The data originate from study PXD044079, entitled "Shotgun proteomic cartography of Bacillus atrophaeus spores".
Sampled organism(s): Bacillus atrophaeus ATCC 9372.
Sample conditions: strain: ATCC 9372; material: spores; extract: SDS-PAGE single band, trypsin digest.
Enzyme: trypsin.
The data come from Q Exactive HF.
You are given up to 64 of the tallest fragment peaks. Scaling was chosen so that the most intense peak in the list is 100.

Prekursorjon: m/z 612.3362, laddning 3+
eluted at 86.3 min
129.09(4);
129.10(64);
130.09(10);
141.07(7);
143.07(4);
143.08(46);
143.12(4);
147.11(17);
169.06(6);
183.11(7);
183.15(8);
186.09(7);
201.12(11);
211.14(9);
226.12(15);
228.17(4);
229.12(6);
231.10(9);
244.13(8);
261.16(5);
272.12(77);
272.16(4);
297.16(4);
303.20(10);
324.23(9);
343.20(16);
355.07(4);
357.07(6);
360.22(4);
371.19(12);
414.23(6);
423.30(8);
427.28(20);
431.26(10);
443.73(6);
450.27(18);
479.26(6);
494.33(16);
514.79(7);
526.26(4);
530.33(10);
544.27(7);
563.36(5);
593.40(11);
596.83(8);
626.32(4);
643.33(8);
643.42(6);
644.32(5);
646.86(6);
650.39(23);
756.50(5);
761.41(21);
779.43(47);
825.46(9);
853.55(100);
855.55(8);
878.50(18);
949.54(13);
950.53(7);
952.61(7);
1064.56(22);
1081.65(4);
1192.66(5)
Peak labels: y_1 147.11, y_3 303.20, y_4 450.27, y_5 563.36, y_6 650.39, y_7 779.43, y_8 878.50, y_9 949.54, y_10 1064.56, y_11 1192.66, y_11++ 596.83, y_14++ 761.41, y_15++ 825.46, b_2 186.09, b_5 544.27, b_6 643.33, b_8++ 443.73, b_9++ 479.26, y_1-H2O 129.10, y_1-NH3 130.09, y_2-H2O 228.17, b_2-NH3 169.06, b_3-NH3 297.16, b_5-H2O 526.26, b_6-NH3 626.32, int VKD 343.20, int VKDA 414.23
Best hit: ANKTEVKDAVESIFGVK
ID confidence: 0.99
PTMs: none | Molecular formula: C81H135N21O27 | Theoretical neutral mass: 1833.9836 Da | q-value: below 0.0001 | Protein match: Large ribosomal subunit protein uL23 (rplW, A0ABM5M3R8) | Taxon: Bacillus atrophaeus | Order not fixed by the main ion series: A1-N2, T4-E5, G15-V16
Probably co-isolated: AAEVPIIVAVNK [z=2] - b_2 143.08, y_2 261.16, b_3 272.12, y_3 360.22, b_4 371.19, y_4 431.26, y_5 530.33, y_7 756.50, y_8 853.55, y_9 952.61